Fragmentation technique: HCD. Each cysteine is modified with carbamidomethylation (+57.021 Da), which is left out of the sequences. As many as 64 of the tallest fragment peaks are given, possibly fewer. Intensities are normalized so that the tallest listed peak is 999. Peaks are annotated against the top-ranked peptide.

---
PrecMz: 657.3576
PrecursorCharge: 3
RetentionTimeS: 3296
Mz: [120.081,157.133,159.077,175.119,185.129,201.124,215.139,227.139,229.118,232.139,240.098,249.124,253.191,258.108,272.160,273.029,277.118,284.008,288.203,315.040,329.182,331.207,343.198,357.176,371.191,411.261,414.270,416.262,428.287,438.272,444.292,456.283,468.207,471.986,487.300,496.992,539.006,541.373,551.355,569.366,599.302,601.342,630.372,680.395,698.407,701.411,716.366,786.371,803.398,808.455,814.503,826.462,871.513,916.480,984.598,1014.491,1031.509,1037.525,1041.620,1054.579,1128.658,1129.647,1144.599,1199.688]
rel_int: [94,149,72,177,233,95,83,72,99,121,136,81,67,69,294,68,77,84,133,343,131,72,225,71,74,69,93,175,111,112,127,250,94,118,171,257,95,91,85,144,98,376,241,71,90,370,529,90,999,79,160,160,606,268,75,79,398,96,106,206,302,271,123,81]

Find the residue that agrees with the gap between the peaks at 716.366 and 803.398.
Peak-to-peak difference 87.032; matches serine (S), residue mass 87.032.

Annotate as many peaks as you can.
157.133,internal-LA-CO
159.077,b2
175.119,y1
185.129,internal-LA
201.124,internal-LS
229.118,internal-LD
240.098,internal-EQ-H2O
258.108,internal-EQ
272.160,b3
288.203,y2
343.198,b4
357.176,internal-QLD
371.191,internal-LEQ
416.262,y3
428.287,a5
438.272,b5-H2O
456.283,b5
487.300,y4
541.373,a6
551.355,b6-H2O
569.366,b6
601.342,y5
680.395,b7-H2O
698.407,b7
716.366,y6
786.371,y7-NH3
803.398,y7
808.455,b8-H2O
826.462,b8
916.480,y8
1014.491,y9-NH3
1031.509,y9
1054.579,b10
1144.599,y10

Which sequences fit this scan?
{"TGLALLEQLDLSDNAQLR": "99%"}

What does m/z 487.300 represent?
mz=487.300; ion=y4; description=the last 4 residues (AQLR), charge 1+

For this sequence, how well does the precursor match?
The m/z should be 657.3566 in theory, so the error is +1.5 ppm.